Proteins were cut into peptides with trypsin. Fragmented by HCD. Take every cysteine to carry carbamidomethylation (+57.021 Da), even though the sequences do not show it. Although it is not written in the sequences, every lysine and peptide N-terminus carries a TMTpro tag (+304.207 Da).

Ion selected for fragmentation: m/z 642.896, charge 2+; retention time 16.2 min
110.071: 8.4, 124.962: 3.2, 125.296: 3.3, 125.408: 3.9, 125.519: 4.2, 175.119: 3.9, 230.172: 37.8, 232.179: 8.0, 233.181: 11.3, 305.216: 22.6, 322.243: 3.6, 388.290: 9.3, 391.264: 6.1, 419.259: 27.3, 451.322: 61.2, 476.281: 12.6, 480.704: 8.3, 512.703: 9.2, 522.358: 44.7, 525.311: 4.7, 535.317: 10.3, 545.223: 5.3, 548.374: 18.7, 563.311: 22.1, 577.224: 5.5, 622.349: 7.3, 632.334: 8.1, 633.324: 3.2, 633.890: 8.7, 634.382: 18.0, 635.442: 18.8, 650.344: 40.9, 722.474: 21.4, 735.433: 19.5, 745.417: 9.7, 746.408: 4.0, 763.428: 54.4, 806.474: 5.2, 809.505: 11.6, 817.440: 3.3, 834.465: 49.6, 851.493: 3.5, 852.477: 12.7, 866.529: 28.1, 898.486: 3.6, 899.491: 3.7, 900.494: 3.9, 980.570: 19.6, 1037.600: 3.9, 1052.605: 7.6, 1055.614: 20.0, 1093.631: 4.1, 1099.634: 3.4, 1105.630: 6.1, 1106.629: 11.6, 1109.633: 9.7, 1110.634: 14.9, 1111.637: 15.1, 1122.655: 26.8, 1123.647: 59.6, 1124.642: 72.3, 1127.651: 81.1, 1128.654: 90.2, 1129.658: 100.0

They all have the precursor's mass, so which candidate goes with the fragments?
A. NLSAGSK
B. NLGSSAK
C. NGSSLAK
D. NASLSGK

Choice C (NGSSLAK). Matching b and y ions: 4 for A, 6 for B, 12 for C and 4 for D.

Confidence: firm, 99%
Ions assigned:
mz,ion
305.216,whole tag
391.264,a1
419.259,b1
451.322,y1
476.281,b2
522.358,y2
535.317,a3
563.311,b3
622.349,a4
632.334,b4-H2O
633.890,precursor-H2O^2
634.382,precursor-NH3^2
635.442,y3
650.344,b4
722.474,y4
735.433,a5
745.417,b5-H2O
746.408,b5-NH3
763.428,b5
806.474,a6
809.505,y5
817.440,b6-NH3
834.465,b6
866.529,y6